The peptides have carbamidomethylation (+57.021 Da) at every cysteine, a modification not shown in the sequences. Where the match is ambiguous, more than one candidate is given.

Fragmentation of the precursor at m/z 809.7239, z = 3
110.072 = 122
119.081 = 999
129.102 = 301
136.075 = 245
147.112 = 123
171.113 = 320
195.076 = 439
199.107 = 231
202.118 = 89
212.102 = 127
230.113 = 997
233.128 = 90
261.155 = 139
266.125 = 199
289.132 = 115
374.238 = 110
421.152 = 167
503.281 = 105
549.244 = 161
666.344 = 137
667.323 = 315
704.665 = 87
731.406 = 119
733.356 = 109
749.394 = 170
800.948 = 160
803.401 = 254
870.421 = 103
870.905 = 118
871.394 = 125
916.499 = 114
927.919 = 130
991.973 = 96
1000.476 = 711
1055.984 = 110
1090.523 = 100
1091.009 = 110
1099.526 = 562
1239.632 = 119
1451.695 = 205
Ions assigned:
ion	m/z
y1 +K	147.112
y3 +NL	374.238
y4 +E	503.281
y5 +Y	666.344
y6 +H	803.401
y9 +HWI	1239.632
y11 +PD	1451.695
y13++ +CK	870.421
y15++ +PY	1000.476
y17++ +PT	1099.526
y17+++	733.356
b2 +TQ	230.113
y1-H2O	129.102
y15-NH3++	991.973
y17-H2O++	1090.523
y17-NH3++	1091.009
b2-H2O	212.102
a2	202.118
int. PT-CO	171.113
int. PT	199.107
int. CK	289.132
int. PYC	421.152
int. PYCK	549.244
imm H	110.072
imm Y	136.075
Proposed peptide: TQPTPYCKPDHWIHYENLK
Estimated confidence: 99%
Also possible: nothing close
Modifications: only the fixed ones | Chemical formula: C111H159N29O31S | Monoisotopic mass: 2426.1478 Da | Precursor error: +0.9 ppm | Share of listed intensity explained: 63% | Bonds covered: 10 of 18 | Species: Homo sapiens | Order taken from the database: T1-Q2, P3-T4, P5-Y6, C7-K8, P9-D10, H11-I13, N17-L18

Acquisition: The sample was prepared from Homo sapiens. Sample details: material: ejaculated spermatozoa. Proteolysis: trypsin. These are HCD spectra.